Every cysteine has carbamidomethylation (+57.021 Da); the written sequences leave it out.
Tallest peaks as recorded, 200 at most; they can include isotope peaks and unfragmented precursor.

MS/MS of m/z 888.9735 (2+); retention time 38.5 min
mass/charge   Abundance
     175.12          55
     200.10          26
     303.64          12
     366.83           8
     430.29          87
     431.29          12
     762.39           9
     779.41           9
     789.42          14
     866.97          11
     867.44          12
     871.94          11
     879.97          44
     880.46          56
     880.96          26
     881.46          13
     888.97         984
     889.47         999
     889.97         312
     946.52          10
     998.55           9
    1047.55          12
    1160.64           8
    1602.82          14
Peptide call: AQQSGQLTAIYADVRR
Conf.: 90%
PTMs: none | Molecular formula: C75H125N25O25 | Bond coverage: 3 of 15 | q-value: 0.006 | From protein: Trigger factor (tig, A0A9R0UC52) | Location: 395-410 | Residues the ladder does not order: A1-Q2, Q3-D13, V14-R15
Fragment ions: 175.12 = y(1), 430.29 = y(3), 789.42 = y(14)^2+, 200.10 = b(2), 1602.82 = b(15), 762.39 = y(6)-NH3, 946.52 = y(8)-NH3, 1047.55 = y(9)-NH3, 1160.64 = y(10)-NH3, 867.44 = b(9)-H2O, 879.97 = parent-H2O^2+, 880.46 = parent-NH3^2+, 888.97 = parent^2+, 431.29 = y(3) 13C, 880.96 = parent-NH3^2+ 13C, 881.46 = parent-NH3^2+ 13C2, 889.47 = parent^2+ 13C, 889.97 = parent^2+ 13C2

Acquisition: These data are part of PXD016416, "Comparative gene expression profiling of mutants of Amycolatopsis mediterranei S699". The biological source of the sample is Amycolatopsis mediterranei S699. Sample conditions: material: cells. Protein digestion was performed with trypsin. Tandem mass spectra were obtained on Q Exactive.